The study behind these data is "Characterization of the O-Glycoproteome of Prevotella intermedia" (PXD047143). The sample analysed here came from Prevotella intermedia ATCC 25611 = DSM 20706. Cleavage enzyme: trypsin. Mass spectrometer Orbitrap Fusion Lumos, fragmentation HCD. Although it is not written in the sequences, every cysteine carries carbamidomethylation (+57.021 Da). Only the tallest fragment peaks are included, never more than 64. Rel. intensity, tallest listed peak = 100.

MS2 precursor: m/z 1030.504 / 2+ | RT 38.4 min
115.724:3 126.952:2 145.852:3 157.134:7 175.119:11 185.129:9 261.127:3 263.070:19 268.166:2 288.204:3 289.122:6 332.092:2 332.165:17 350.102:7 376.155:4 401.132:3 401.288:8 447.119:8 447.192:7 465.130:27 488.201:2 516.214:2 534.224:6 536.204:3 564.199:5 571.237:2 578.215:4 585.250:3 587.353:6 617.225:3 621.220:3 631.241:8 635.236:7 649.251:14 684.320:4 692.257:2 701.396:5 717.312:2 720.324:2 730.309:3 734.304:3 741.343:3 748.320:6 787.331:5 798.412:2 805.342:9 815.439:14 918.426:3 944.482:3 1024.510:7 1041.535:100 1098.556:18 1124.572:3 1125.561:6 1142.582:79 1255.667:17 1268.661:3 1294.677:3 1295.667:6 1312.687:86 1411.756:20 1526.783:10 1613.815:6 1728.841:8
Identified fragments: a2 (157.134), y1 (175.119), b2 (185.129), internal IM(ox) (261.127), internal M(ox)D (263.070), b3-CH4SO (268.166), y2 (288.204), internal M(ox)DS-H2O (332.092), b3 (332.165), internal M(ox)DS (350.102), internal IM(ox)D (376.155), y3 (401.288), b4 (447.192), internal M(ox)DSD (465.130), b5-H2O (516.214), b5 (534.224), b6-CH4SO (585.250), y5 (587.353), b6-H2O (631.241), b6 (649.251), b7-CH4SO (684.320), y6 (701.396), a7 (720.324), b7-H2O (730.309), b8-CH4SO (741.343), b7 (748.320), b8-H2O (787.331), y7-NH3 (798.412), b8 (805.342), y7 (815.439), b9 (918.426), y8 (944.482), y9-NH3 (1024.510), y9 (1041.535), y10-H2O (1124.572), y10-NH3 (1125.561), y10 (1142.582), y11 (1255.667), y12-H2O (1294.677), y12-NH3 (1295.667), y12 (1312.687), y13 (1411.756), y14 (1526.783), y15 (1613.815), y16 (1728.841)
Best candidate: AIM(ox)DSDVGITPENNGELIR
Reliability: 99%
Modified residues: oxidation on M3
Molecular formula: C85H142N24O33S
Calculated monoisotopic mass: 2058.9892 Da
Matched intensity: 88%
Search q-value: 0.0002
Protein match: Ribosome-recycling factor (frr, A0A0H5B560)
Position in protein: 83-101
Organism: Prevotella intermedia